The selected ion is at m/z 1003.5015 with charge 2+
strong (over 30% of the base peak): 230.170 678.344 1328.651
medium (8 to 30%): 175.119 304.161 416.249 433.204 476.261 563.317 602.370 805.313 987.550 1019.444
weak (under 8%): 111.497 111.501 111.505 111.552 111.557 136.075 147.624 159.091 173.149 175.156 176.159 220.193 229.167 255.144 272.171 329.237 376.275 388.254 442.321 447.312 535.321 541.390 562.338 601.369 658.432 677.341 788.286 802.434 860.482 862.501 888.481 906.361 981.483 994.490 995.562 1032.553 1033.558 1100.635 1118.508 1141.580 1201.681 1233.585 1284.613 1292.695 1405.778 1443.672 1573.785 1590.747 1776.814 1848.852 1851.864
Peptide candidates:
1. [+229.1629]-WFDPLVITPC[+57.0215]DEER, probability 0.99
Mods: a TMT 6/10/11-plex tag on the N-terminus and carbamidomethylation on C10
Molecular formula: C88[13C]4H137N20[15N]O27S
Calculated mass: 2004.9818 Da
Matched intensity: 70%
Bond coverage: 10 of 13
Measured neutral mass: 2004.988 Da
Residues whose order the peaks leave open: P4-L5, P9-D11
Fragment assignments: immonium W (159.091); y1 (175.119); cleaved tag (230.170); y2 (304.161); a1 (388.254); b1 (416.249); y3 (433.204); a2 (535.321); b2 (563.317); b3 (678.344); y6-NH3 (788.286); y6 (805.313); a5 (860.482); b5 (888.481); y7 (906.361); b6 (987.550); precursor-H2O^2 (994.490); y8 (1019.444); b7 (1100.635); y9 (1118.508); b8 (1201.681); y11 (1328.651); y12 (1443.672); b11 (1573.785); y13 (1590.747)

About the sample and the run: The sample material stems from Oceanidesulfovibrio marinus. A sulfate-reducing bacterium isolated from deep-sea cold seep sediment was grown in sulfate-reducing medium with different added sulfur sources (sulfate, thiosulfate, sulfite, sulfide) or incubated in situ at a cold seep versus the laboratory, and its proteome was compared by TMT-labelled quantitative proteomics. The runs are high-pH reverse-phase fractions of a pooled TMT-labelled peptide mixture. The peptides result from digestion with trypsin. Instrument: Q Exactive Plus (fragmentation by HCD).